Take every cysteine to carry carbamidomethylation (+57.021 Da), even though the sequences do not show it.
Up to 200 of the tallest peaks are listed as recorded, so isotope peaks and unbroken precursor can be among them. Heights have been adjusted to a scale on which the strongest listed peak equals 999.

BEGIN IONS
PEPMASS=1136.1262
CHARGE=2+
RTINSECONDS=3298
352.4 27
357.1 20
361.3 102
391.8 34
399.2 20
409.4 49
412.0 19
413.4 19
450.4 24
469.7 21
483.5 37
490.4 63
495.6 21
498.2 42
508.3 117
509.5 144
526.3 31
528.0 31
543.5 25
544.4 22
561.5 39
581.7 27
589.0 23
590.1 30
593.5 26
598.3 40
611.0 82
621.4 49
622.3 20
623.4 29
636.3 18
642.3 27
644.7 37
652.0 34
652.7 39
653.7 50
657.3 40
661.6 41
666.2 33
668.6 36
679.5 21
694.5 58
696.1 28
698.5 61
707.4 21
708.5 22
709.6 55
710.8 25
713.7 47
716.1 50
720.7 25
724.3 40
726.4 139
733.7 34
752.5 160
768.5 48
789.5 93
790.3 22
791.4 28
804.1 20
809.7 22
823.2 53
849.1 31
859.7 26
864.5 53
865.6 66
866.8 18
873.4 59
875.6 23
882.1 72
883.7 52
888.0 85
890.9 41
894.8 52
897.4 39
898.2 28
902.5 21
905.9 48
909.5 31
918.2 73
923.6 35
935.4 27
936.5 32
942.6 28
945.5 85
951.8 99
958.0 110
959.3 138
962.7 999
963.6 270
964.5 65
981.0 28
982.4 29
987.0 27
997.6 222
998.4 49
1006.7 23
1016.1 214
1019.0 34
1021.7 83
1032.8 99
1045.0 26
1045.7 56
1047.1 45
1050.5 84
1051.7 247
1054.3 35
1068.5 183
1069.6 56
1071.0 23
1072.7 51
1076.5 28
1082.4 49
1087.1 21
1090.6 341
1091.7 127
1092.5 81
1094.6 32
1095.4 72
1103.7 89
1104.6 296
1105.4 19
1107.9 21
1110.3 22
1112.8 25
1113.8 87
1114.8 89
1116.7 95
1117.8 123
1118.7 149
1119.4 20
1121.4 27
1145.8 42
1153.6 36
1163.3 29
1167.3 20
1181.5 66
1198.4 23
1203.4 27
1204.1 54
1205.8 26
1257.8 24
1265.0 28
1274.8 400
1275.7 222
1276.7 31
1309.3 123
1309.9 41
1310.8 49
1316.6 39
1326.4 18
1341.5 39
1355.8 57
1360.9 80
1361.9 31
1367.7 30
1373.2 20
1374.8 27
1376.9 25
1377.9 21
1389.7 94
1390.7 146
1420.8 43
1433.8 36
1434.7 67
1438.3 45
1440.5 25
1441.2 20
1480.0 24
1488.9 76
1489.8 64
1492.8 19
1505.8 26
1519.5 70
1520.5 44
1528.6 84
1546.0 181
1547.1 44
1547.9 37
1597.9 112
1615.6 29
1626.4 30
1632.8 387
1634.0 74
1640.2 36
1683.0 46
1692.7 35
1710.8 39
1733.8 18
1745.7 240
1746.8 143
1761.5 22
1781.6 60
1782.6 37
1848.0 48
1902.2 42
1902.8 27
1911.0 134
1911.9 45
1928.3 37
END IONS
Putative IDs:
- GIAGAGVLSGVDALKPIYVEWR (99%)
Modified residues: none
Elemental formula: C105H167N27O29
Calculated mass: 2270.2423 Da
Backbone bonds with an ion: 13 of 21
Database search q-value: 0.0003
Fragment matches: 361.3 y2 | 508.3 b7-18 | 526.3 b7 | 621.4 b8-18 | 622.3 b8-18+i | 698.5 a9 | 708.5 b9-18 | 726.4 b9 | 752.5 y5 | 945.5 y7-17 | 951.8 y17(2+) | 962.7 y7 | 963.6 y7+i | 997.6 b12 | 1050.5 b13-18 | 1068.5 b13 | 1069.6 b13+i | 1090.6 y8 | 1091.7 y8+i | 1181.5 b14 | 1274.8 y10 | 1275.7 y10+i | 1309.9 b15 | 1389.7 y11 | 1488.9 y12 | 1489.8 y12+i | 1546.0 y13 | 1547.1 y13+i | 1632.8 y14 | 1634.0 y14+i | 1683.0 b18 | 1745.7 y15 | 1746.8 y15+i | 1911.0 b20 | 1911.9 b20+i

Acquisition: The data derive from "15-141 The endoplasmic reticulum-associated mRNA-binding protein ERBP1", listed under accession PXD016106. Sample origin: Trypanosoma brucei. Sample conditions: material: bloodstream-form cells, affinity-purified protein complexes; extract: tandem affinity purification eluate. The proteins were cleaved with trypsin. The instrument was LTQ Orbitrap, and the fragmentation method was CID. Fragment tolerance: 0.5 m/z.